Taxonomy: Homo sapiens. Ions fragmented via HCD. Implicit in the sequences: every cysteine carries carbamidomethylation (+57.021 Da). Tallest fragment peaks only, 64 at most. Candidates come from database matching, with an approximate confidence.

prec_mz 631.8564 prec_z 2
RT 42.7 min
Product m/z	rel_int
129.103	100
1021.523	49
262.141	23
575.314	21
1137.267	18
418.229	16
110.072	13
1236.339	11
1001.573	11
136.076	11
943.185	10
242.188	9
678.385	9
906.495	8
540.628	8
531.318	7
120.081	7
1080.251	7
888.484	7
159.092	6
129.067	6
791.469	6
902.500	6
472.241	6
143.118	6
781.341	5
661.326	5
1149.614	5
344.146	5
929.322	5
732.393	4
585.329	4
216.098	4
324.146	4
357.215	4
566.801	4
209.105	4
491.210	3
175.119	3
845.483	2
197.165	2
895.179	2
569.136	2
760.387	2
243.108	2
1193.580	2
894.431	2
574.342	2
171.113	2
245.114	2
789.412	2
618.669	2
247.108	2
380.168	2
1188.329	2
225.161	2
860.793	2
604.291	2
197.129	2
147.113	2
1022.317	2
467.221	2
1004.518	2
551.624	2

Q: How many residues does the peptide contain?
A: It has 11 residues.

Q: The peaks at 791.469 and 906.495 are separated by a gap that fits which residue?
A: Difference 115.026, in line with aspartate (D) (residue mass 115.027).

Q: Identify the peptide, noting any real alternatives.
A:
* LKDDLFLGVKD [99%]

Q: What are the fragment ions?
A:
- y9, 1021.523
- y2, 262.141
- y10 2+, 575.314
- y4, 418.229
- b9, 1001.573
- b2, 242.188
- y6, 678.385
- y8, 906.495
- y5, 531.318
- immonium F, 120.081
- y8-H2O, 888.484
- y7, 791.469
- b8, 902.500
- b4, 472.241
- internal-LG-CO, 143.118
- y10, 1149.614
- internal-DDL, 344.146
- b6, 732.393
- b5, 585.329
- b3, 357.215
- y10-NH3 2+, 566.801
- b7, 845.483
- internal-LG, 171.113
- y2-NH3, 245.114
- b2-NH3, 225.161

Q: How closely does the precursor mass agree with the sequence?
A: We calculate m/z 631.8532, so the error is +5.1 ppm.

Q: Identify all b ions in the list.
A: b2, b3, b4, b5, b6, b7, b8 and b9.

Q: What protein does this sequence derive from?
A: Histone-lysine N-methyltransferase SMYD1 (SMYD1, Q8NB12), residues 283 to 293.

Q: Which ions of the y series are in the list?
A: y2, y4, y5, y6, y7, y8, y9 and y10.